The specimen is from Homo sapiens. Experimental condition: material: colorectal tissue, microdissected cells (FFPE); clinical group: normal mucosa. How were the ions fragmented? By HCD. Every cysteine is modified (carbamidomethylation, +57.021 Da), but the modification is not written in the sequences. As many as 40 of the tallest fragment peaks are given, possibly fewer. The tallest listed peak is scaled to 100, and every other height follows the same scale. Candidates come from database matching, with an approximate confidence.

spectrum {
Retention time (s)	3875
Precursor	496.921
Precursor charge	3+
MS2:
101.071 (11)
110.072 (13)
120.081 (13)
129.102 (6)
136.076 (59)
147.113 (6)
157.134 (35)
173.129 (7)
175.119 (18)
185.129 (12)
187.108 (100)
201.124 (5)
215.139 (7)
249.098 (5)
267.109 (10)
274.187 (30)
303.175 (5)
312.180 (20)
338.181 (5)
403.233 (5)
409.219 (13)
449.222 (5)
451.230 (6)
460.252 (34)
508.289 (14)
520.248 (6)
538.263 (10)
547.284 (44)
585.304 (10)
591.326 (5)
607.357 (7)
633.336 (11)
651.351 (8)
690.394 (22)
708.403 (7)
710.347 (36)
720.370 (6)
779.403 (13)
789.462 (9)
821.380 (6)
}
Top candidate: ALEHSIQYSGEVR (0.99)
PTMs: none | Theoretical neutral mass: 1487.7369 Da | Matched intensity: 60% | Bond coverage: 10 of 12 | Residues whose order the peaks leave open: A1-L2, E3-H4
Fragment ions: 101.071 Q immonium | 110.072 H immonium | 136.076 Y immonium | 157.134 a2 | 173.129 int(SI-CO) | 175.119 y1 | 185.129 b2 | 201.124 int(SI) | 249.098 int(EH-H2O) | 267.109 int(EH) | 274.187 y2 | 338.181 int(HSI) | 403.233 y3 | 451.230 b4 | 460.252 y4 | 520.248 b5-H2O | 538.263 b5 | 547.284 y5 | 633.336 b6-H2O | 651.351 b6 | 710.347 y6 | 779.403 b7 | 821.380 y7-NH3